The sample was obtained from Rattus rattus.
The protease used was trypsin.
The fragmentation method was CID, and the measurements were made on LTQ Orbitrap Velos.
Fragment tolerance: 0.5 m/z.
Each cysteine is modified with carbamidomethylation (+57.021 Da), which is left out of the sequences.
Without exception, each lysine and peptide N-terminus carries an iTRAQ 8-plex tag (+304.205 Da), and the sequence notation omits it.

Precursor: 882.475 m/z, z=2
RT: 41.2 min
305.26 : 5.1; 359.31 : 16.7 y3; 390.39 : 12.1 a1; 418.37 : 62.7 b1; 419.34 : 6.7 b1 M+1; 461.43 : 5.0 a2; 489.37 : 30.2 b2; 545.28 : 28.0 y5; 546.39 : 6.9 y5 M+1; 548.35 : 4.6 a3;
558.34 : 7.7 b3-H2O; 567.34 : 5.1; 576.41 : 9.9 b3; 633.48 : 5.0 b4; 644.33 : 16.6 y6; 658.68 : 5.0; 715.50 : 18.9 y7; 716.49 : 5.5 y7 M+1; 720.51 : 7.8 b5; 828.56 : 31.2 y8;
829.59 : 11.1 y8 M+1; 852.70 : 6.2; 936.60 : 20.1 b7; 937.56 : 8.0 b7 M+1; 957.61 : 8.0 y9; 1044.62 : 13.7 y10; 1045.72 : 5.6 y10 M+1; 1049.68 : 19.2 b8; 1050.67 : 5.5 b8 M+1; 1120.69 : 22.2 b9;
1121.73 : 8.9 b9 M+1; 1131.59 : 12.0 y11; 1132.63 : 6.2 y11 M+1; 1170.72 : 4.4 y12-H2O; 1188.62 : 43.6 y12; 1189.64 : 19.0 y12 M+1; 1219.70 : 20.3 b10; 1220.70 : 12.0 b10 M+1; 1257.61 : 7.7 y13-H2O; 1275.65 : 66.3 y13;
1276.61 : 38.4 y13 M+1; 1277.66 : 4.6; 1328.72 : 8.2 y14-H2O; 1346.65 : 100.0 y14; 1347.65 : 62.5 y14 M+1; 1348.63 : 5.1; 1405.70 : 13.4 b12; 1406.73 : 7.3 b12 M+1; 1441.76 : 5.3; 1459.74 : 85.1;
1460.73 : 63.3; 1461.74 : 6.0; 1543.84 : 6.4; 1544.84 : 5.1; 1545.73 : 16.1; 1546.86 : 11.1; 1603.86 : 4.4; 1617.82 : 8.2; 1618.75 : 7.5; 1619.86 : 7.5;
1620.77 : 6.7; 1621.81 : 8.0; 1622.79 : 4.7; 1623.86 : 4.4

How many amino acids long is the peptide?
15 amino acid residues.

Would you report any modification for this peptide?
No modification to report.

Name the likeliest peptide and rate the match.
LASGSSELAVGESPR (confident, 99%)

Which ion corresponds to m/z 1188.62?
The peak at m/z 1188.62 is y12: the last 12 residues (GSSELAVGESPR), charge 1+.

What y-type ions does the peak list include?
y3, y5, y6, y7, y8, y9, y10, y11, y12, y13 and y14.